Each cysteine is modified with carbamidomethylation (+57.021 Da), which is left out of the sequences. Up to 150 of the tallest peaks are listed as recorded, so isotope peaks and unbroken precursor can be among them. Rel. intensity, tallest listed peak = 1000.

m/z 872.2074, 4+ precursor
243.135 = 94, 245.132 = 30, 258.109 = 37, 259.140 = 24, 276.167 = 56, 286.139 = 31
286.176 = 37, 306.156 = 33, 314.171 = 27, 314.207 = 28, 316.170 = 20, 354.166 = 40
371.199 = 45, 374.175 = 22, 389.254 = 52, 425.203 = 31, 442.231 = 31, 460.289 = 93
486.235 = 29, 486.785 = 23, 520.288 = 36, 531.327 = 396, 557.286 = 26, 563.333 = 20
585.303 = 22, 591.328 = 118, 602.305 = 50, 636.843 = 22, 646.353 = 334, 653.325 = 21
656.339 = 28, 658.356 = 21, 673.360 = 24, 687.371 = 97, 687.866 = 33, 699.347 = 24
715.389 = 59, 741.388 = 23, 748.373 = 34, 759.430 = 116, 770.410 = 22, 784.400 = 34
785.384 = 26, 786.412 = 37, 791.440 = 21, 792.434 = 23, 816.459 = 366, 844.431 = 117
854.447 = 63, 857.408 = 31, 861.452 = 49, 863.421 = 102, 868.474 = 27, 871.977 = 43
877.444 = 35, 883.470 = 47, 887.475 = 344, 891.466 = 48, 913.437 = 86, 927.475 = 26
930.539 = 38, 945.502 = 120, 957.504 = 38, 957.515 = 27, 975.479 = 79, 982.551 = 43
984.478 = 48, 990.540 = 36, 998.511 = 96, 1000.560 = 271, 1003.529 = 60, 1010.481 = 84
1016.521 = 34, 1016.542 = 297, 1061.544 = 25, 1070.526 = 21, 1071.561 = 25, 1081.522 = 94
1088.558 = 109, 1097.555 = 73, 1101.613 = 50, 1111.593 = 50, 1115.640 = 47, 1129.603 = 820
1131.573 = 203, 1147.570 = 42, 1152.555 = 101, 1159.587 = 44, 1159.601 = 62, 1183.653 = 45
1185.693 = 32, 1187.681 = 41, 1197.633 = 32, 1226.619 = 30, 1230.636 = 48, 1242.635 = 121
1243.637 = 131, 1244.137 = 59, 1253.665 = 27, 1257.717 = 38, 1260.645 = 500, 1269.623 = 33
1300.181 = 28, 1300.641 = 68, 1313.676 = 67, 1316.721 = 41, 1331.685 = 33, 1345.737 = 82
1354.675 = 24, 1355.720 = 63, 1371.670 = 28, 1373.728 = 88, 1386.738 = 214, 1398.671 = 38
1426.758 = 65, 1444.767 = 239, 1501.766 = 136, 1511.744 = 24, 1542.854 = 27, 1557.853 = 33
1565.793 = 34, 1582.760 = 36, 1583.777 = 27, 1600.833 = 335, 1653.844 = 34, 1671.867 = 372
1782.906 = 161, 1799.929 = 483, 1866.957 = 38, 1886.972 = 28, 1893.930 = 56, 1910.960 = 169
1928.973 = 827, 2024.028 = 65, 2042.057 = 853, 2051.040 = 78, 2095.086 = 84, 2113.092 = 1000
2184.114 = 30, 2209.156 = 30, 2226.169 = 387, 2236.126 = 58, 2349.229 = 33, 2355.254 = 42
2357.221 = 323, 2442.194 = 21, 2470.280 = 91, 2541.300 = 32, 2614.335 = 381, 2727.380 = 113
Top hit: TALPHAPAQLEMLALEQAVDRVDAEGLDAAITR
Assignment confidence: confident, 99%
Not ruled out: none
Mods: none | Elemental formula: C150H249N43O50S | Monoisotopic mass: 3484.7984 Da | Error: +0.6 ppm | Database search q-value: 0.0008 | From protein: Soluble hydrogenase 42 kDa subunit (SRIMR7_19485, A0ABY3Z7C0) | Location: 227-259 | Precursor neutral mass: 3484.800 Da | Residues whose order the peaks leave open: T1-L3, P4-H5, P7-Q9, T32-R33
Assigned peaks: 276.167 (y2+), 389.254 (y3+), 460.289 (y4+), 531.327 (y5+), 646.353 (y6+), 816.459 (y8+), 945.502 (y9+), 1016.542 (y10+), 1131.573 (y11+), 1230.636 (y12+), 1386.738 (y13+), 1501.766 (y14+), 1600.833 (y15+), 1671.867 (y16+), 1799.929 (y17+), 1928.973 (y18+), 2042.057 (y19+), 2113.092 (y20+), 2226.169 (y21+), 2357.221 (y22+), 786.412 (y22+++), 1243.637 (y23++), 1300.181 (y24++), 286.176 (b3+), 520.288 (b5+), 591.328 (b6+), 887.475 (b9+), 1000.560 (b10+), 1129.603 (b11+), 1260.645 (b12+), 1373.728 (b13+), 687.371 (b13++), 1444.767 (b14+), 1557.853 (b15+), 2355.254 (b22+), 2470.280 (b23+), 2541.300 (b24+), 2727.380 (b26+), 259.140 (y2-NH3+), 557.286 (y11-H2O++), 1782.906 (y17-NH3+), 891.466 (y17-H2O++), 1910.960 (y18-H2O+), 2095.086 (y20-H2O+), 2209.156 (y21-NH3+), 982.551 (b10-H2O+), 1111.593 (b11-H2O+), 1242.635 (b12-H2O+), 1355.720 (b13-H2O+), 1426.758 (b14-H2O+), 563.333 (a6+), 1101.613 (a11+), 1345.737 (a13+), 243.135 (internal-LE), 245.132 (internal-ML), 258.109 (internal-EQ), 286.139 (internal-AVD), 306.156 (internal-PHA), 314.171 (internal-ALE), 316.170 (internal-MLA), 374.175 (internal-LEM), 442.231 (internal-AQLE), 486.235 (internal-DRVD), 602.305 (internal-PHAPAQ), 1244.137 (y23++ M+1)

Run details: The analysed material came from Streptomyces rimosus subsp. rimosus. The sample: material: cells. The peptides come from proteins digested with trypsin. The peptides were measured on Q Exactive HF. The software merged each recognised isotope cluster into one peak at charge 1.